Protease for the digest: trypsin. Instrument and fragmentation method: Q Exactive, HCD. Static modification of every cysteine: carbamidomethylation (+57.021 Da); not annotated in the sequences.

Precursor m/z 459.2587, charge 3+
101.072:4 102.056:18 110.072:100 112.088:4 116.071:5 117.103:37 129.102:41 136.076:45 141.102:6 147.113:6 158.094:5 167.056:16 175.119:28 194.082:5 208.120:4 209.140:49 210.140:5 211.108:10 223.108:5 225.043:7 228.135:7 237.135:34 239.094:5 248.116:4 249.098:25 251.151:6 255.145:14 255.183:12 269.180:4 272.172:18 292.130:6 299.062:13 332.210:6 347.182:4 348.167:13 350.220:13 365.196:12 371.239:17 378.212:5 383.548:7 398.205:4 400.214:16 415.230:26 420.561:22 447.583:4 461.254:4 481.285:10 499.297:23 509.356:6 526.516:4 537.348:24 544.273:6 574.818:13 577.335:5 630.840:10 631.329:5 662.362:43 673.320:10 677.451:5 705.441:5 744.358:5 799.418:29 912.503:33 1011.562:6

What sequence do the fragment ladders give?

Neutral mass 1374.754 Da (precursor m/z 459.2587, 3+).

y ladder as read from the C-terminus, with water plus a proton (19.018) as the base:
y1 175.119: +156.101 = R
y2 272.172: +97.053 = P
y3 371.239: +99.067 = V
y4 499.297: +128.058 = Q
y5 662.362: +163.065 = Y
y6 799.418: +137.056 = H
y7 912.503: +113.085 = L/I
y8 1011.562: +99.059 = V
From the last y ion to the whole peptide (MH+): 364.20 = an unread stretch

Reading from the N-terminal end, the b series starts at a proton (1.007):
b2 228.135: +227.128 = possibly A + R, or L/I + N, or Q + V (order not shown)
b3 365.196: +137.061 = H
b5 577.335: +212.139 = possibly L/I + V (order not shown)

Partial sequence: <gap 227.128>HVLHYQVPR. L = Leu or Ile.

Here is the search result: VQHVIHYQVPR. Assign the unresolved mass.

VQ accounts for the 227.128 gap (calc. 227.127).
The whole peptide comes to 1374.752 Da, against 1374.754 measured.

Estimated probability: 99%
What each peak is:
101.072  immonium Q
110.072  immonium H
112.088  immonium R-NH3
136.076  immonium Y
158.094  y1-NH3+
175.119  y1+
209.140  int. HV-CO
211.108  b2-NH3+
228.135  b2+
237.135  int. HV
251.151  int. IH
255.145  y2-NH3+
272.172  y2+
292.130  int. YQ
347.182  b3-H2O+
348.167  b3-NH3+
350.220  int. HVI
365.196  b3+
371.239  y3+
383.548  y9+++
400.214  y6++
481.285  y4-H2O+
499.297  y4+
574.818  y9++
577.335  b5+
662.362  y5+
799.418  y6+
912.503  y7+
1011.562  y8+